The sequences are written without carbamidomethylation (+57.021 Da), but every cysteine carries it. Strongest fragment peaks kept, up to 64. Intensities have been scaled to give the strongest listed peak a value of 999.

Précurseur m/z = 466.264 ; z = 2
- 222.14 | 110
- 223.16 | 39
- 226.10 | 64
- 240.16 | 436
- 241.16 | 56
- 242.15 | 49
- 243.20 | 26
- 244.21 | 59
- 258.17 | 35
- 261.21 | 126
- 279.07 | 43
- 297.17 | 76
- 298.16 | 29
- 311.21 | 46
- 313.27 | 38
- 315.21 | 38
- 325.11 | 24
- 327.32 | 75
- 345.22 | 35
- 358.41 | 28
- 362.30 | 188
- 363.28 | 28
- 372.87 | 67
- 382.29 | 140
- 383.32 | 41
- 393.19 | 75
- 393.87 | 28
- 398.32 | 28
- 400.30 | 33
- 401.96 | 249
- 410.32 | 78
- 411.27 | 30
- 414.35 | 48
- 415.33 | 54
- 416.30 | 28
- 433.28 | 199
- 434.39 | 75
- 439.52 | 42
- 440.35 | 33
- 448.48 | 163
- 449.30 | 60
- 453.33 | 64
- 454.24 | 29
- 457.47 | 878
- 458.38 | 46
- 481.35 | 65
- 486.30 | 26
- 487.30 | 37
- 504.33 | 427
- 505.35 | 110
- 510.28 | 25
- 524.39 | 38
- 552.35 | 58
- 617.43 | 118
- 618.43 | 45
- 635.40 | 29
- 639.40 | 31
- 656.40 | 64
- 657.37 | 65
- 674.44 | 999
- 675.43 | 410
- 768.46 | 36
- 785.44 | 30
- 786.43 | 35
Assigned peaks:
b2-H2O: 240.16
b2: 258.17
y2: 261.21
b3-H2O: 297.17
b3: 315.21
y3-NH3: 345.22
y3: 362.30
y3 M+1: 363.28
y8²⁺: 401.96
b4-H2O: 410.32
y4-H2O: 415.33
y4: 433.28
y4 M+1: 434.39
parent-H2O²⁺: 457.47
b5-H2O: 481.35
y5-H2O: 486.30
y5-NH3: 487.30
y5: 504.33
y5 M+1: 505.35
b6-H2O: 552.35
y6: 617.43
y6 M+1: 618.43
y7-H2O: 656.40
y7-NH3: 657.37
y7: 674.44
y7 M+1: 675.43
b8-NH3: 768.46
b8: 785.44
Putative peptide: EKGLAATNK
Estimated confidence: almost certain
Competing matches: nothing close
PTMs: none
Molecular formula: C39H70N12O14
Measured neutral mass: 930.513 Da
Stretches of unproven order: none

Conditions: The sample: organism: enrichment culture (Acetobacterium wieringae and Comamonas sp.); material: cells; medium: H2/bicarbonate minimal medium; treatment: isoprene; time: 10 days. Protease used: trypsin. Fragment spectra were generated by HCD and measured on Orbitrap Fusion Lumos. Fragments were measured at unit resolution, so match them within 0.5 m/z.